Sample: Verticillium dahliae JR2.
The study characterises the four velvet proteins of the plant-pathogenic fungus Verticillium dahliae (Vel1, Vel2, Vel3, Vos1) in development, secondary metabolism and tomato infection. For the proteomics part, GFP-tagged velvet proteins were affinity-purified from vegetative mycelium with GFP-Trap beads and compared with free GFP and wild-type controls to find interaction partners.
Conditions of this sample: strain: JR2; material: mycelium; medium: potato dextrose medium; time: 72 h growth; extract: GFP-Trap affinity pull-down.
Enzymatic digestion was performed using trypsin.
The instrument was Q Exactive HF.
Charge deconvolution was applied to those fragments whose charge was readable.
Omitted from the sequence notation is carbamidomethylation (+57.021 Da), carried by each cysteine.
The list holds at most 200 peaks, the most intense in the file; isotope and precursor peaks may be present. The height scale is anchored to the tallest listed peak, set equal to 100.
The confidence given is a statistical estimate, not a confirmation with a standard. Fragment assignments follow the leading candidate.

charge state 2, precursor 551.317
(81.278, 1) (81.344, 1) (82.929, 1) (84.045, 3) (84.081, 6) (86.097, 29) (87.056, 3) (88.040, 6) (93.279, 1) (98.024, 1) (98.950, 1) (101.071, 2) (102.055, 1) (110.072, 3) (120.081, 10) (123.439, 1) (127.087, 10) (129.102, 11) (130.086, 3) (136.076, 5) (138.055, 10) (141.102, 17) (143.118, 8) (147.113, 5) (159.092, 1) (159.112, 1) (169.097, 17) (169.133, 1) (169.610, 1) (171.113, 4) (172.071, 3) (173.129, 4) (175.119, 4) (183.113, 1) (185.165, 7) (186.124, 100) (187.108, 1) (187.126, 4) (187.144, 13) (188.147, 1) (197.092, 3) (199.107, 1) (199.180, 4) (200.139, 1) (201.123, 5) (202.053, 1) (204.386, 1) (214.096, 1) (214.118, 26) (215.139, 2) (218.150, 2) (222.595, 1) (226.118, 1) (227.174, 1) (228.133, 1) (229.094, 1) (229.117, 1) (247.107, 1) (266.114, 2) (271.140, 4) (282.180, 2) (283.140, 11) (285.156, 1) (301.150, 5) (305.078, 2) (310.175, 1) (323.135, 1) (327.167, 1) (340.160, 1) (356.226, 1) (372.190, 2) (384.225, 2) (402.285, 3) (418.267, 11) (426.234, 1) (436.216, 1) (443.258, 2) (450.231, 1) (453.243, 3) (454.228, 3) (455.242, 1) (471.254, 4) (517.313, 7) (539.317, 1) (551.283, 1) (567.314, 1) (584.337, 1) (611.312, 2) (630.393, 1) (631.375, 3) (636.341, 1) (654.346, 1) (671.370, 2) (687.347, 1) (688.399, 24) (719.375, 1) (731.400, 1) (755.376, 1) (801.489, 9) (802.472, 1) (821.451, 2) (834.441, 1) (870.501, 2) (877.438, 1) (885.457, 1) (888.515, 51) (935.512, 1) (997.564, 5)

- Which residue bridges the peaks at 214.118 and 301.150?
  Difference 87.032, in line with serine (S) (residue mass 87.032).

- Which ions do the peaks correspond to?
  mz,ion
147.113,y1
218.150,y2
418.267,y4
631.375,y6
688.399,y7
801.489,y8
888.515,y9
214.118,b2
301.150,b3
471.254,b5
129.102,y1-H2O
130.086,y1-NH3
200.139,y2-H2O
201.123,y2-NH3
671.370,y7-NH3
870.501,y9-H2O
197.092,b2-NH3
283.140,b3-H2O
453.243,b5-H2O
454.228,b5-NH3
87.056,a1
186.124,a2
443.258,a5
143.118,LG-CO internal
159.112,VS-CO internal
169.097,VS-H2O internal
171.113,LG internal
172.071,GN internal
187.108,VS internal
271.140,GNV internal
285.156,LGN internal
372.190,SLGN internal
384.225,LGNV internal
84.081,Imm-K-NH3
86.097,Imm-L/I
187.126,a2+i

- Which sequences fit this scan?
  NVSLGNVLSAK (very high, 99%)

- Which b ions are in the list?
  b2, b3 and b5.

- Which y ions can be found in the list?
  y1, y2, y4, y6, y7, y8 and y9.

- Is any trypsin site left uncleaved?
  Missed sites: 0.